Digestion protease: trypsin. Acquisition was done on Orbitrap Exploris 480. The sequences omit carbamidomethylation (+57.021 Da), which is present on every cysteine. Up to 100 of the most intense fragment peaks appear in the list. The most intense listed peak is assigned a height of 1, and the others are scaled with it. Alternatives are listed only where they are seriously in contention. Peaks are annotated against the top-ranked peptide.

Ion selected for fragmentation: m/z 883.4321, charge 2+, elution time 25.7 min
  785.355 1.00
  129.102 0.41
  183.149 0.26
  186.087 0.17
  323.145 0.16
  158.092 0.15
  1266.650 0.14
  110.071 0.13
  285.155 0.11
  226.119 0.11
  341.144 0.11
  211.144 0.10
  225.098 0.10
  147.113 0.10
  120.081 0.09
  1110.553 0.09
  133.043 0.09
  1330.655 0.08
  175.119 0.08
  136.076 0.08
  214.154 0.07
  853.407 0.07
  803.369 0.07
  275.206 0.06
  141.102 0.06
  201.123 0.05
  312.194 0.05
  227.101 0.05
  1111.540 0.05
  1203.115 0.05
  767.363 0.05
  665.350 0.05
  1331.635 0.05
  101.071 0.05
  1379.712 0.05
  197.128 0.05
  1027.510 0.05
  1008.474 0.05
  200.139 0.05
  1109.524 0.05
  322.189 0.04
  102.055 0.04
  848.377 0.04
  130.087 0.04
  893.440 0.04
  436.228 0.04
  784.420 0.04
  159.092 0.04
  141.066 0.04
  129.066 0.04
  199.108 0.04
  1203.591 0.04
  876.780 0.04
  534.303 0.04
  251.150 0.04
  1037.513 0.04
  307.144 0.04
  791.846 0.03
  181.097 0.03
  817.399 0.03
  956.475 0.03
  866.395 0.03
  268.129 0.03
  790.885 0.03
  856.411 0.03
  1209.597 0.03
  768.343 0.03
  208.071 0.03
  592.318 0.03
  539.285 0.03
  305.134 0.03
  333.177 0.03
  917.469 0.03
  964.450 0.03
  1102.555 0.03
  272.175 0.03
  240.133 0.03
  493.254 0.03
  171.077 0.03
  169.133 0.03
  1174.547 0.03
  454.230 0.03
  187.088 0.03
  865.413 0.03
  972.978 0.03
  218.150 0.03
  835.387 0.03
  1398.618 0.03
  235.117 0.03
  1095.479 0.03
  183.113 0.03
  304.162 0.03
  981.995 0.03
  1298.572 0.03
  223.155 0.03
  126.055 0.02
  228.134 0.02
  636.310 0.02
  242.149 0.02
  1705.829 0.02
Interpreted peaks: 110.071 immonium H | 120.081 immonium F | 136.076 immonium Y | 158.092 a2 | 175.119 y1 | 186.087 b2 | 187.088 b2 M+1 | 305.134 b3-H2O | 322.189 y2 | 323.145 b3 | 436.228 b4 | 493.254 b5 | 592.318 b6 | 784.420 y6 | 790.885 y14++ | 956.475 y8 | 1027.510 y9 | 1110.553 y10-CH4SO | 1174.547 y10 | 1266.650 y12-CH4SO | 1330.655 y12
ID: ANHLGVM[Oxidation]AGDIYSVFR
Certainty: 90%
PTMs: oxidation on M7
Calculated mass: 1764.8617 Da
Neutral mass: 1764.850 Da